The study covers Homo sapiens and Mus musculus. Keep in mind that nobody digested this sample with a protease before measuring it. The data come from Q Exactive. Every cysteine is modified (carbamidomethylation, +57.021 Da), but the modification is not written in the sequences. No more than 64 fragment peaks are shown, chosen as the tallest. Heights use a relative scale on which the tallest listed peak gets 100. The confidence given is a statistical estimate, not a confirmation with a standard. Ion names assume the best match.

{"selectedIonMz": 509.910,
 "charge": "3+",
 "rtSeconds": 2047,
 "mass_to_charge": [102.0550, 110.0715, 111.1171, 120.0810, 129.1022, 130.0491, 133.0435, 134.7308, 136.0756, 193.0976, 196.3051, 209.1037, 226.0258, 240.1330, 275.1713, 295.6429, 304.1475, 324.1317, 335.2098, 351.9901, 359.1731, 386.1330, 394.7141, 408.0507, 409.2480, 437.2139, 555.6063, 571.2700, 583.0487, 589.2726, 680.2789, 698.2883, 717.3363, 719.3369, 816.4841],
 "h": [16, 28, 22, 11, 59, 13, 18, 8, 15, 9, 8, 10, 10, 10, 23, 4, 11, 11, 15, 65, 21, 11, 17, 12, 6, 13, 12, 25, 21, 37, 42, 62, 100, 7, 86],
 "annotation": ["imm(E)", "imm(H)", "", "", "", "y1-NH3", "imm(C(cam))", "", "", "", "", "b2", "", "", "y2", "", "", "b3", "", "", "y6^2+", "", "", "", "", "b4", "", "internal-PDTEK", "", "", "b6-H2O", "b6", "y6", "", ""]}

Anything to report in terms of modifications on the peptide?
No modifications to list.

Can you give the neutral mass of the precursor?
From (m/z − 1.00728) × 3 we get 1526.708 Da.

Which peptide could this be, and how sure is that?
HADICTLPDTEKQ, 0.99

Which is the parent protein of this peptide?
Albumin (ALB, P02769, Bos taurus), residues 533 to 545.

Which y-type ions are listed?
y2 and y6.

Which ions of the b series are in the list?
b2, b3, b4 and b6.